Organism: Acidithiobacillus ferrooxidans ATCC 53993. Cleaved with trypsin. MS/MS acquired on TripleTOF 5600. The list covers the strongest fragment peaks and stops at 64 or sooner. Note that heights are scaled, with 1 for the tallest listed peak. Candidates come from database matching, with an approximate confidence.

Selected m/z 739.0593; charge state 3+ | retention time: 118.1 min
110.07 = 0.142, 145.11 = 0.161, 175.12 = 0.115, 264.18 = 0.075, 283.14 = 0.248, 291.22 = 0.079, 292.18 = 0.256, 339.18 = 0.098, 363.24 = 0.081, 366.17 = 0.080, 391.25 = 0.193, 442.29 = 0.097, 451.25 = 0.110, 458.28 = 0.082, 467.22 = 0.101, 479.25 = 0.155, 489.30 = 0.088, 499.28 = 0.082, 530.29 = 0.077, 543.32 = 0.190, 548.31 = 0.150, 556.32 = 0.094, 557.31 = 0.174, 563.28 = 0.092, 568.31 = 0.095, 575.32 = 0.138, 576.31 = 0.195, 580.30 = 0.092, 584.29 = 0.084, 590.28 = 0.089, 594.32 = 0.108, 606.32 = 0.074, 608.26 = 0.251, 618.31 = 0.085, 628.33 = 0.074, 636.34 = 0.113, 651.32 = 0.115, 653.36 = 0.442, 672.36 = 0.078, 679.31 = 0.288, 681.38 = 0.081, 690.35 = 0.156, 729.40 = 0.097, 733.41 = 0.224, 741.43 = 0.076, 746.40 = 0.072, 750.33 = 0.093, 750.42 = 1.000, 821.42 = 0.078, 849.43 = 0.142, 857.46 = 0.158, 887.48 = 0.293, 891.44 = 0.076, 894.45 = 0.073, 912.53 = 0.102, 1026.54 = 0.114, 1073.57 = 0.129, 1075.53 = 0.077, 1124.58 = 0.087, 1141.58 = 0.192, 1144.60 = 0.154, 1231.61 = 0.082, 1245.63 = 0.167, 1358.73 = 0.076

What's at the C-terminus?
R (arginine).

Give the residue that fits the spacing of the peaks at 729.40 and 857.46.
The observed gap, 128.06, agrees with the residue mass of glutamine (Q), 128.06.

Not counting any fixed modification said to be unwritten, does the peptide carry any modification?
Yes, it bears an iTRAQ 4-plex tag on the N-terminus.

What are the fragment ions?
175.12 = y1, 556.32 = y6, 653.36 = y7, 750.42 = y8, 887.48 = y9, 1073.57 = y10, 1144.60 = y11, 1245.63 = y12, 1358.73 = y13, 292.18 = b1, 391.25 = b2, 575.32 = b4, 729.40 = b6, 857.46 = b7, 636.34 = y7-NH3, 557.31 = b4-H2O, 821.42 = b14-H2O++, 264.18 = a1, 733.41 = precursor-NH3+++, 283.14 = PGQ internal, 366.17 = PGGPG internal, 467.22 = PSPGQ internal, 568.31 = PGQITA internal, 110.07 = immonium H

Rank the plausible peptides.
1. [iTRAQ4plex]-FVPSPGQITAWHPPGGPGIR | 99%